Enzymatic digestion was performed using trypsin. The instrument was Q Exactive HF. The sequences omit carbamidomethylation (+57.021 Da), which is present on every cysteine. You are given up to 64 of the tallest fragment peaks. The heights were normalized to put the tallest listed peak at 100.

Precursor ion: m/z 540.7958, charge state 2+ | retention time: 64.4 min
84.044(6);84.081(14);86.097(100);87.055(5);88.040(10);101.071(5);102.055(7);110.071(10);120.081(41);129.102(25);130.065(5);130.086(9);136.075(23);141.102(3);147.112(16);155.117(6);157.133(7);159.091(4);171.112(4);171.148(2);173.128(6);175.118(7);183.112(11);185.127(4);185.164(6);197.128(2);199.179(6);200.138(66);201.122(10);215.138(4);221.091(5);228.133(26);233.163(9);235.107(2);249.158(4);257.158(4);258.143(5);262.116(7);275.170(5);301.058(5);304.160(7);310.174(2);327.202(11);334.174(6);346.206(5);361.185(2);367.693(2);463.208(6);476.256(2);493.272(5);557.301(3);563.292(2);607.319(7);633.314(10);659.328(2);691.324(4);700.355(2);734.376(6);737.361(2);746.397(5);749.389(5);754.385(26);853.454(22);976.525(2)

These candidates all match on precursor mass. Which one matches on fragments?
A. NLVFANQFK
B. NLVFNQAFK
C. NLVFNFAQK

The answer is C, NLVFNFAQK. Looking at matched b and y ions, we get 7 for A, 8 for B and 10 for C.

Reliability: confident, 99%
Assignments: imm. L/I at 86.097 | a2 at 200.138 | imm. F at 120.081 | y6 at 754.385 | b2 at 228.133 | y1-H2O at 129.102 | y7 at 853.454 | y1 at 147.112 | imm. K-NH3 at 84.081 | b3 at 327.202 | y1-NH3 at 130.086 | internal-FN at 262.116 | y5 at 607.319 | y5^2 at 304.160 | imm. Q-NH3 at 84.044 | y3 at 346.206 | imm. Q at 101.071 | a1 at 87.055 | y4 at 493.272 | y2-NH3 at 258.143 | y2 at 275.170 | y2-H2O at 257.158 | y6-NH3 at 737.361 | b3-NH3 at 310.174 | internal-VFN at 361.185